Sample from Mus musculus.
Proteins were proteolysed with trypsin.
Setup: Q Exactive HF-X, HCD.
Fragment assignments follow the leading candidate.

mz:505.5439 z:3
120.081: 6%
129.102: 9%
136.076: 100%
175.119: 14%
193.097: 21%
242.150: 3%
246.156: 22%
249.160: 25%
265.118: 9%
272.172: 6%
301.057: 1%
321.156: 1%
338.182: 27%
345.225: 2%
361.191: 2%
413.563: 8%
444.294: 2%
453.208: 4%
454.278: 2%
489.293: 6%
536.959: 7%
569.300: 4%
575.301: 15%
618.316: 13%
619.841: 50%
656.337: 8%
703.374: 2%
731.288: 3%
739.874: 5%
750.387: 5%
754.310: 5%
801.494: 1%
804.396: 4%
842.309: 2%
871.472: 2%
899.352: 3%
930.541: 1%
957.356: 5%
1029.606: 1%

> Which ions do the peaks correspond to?
175.119	y1
338.182	y2
453.208	y3
899.352	b7
321.156	y2-17
193.097	a2
136.076	immonium Y

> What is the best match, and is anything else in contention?
- GYDRYEDYDYR [99%]

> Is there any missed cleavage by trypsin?
1, on the C-terminal side of R4.

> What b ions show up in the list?
b7.

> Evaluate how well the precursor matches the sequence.
Calculation gives m/z 505.5443, hence an error of -0.7 ppm.